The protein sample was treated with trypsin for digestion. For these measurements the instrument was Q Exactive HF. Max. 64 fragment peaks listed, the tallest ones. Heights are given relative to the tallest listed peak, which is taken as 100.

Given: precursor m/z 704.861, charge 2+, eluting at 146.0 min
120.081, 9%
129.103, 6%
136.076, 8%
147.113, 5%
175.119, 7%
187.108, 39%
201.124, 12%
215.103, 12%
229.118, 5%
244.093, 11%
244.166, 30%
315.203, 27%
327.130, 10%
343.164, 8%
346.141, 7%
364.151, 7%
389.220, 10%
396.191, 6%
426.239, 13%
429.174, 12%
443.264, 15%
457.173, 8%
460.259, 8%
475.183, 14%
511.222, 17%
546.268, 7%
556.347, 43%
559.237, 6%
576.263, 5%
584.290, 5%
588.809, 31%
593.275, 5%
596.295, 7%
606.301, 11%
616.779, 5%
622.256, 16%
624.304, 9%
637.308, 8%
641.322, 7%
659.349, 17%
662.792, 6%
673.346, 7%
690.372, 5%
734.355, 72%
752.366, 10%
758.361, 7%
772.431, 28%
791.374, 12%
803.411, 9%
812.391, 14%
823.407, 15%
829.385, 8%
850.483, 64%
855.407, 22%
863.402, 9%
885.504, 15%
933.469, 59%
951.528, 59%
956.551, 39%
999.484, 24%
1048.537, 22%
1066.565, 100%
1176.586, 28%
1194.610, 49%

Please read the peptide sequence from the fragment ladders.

The precursor sits at m/z 704.861 with charge 2+, so the neutral mass is 1407.707 Da.

Take water plus a proton (19.018) as the start and read the y series from the C-terminus:
y1 147.113: +128.095 = K
y2 244.166: +97.053 = P
y3 315.203: +71.037 = A
y4 443.264: +128.061 = Q
y5 556.347: +113.083 = L/I
y7 850.483: +294.136 = perhaps F + F
y8 951.528: +101.045 = T
y9 1066.565: +115.037 = D
y10 1194.610: +128.045 = Q
Last y ion to whole peptide (MH+): 214.10 = a gap consistent with D + V

b ladder, starting at 1.007 for a proton, read from the N-terminus:
b2 215.103: +214.096 = a gap consistent with D + V
b3 343.164: +128.061 = Q
b5 559.237: +216.073 = a gap consistent with D + T, or E + S

These singly charged ions give only part of the sequence: {214.096}QDT{294.136}LQAPK. L stands for leucine or isoleucine, which have the same mass.

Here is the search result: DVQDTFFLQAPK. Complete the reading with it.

214.096 Da is DV, whose residues add up to 214.095.
294.136 Da is FF, whose residues add up to 294.137.
Whole peptide: calculated 1407.703 Da, measured 1407.707.

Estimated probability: 99%
What each peak is:
* 1066.565 = y9
* 850.483 = y7
* 951.528 = y8
* 1194.610 = y10
* 556.347 = y5
* 187.108 = a2
* 588.809 = y10-H2O++
* 244.166 = y2
* 315.203 = y3
* 511.222 = int(DTFF)
* 443.264 = y4
* 426.239 = y4-NH3
* 215.103 = b2
* 244.093 = int(QD)
* 389.220 = int(FLQ)
* 120.081 = F immonium
* 460.259 = int(FLQA)
* 343.164 = b3
* 346.141 = int(DTF-H2O)
* 364.151 = int(DTF)
* 396.191 = int(TFF)
* 129.103 = y1-H2O
* 559.237 = b5
* 147.113 = y1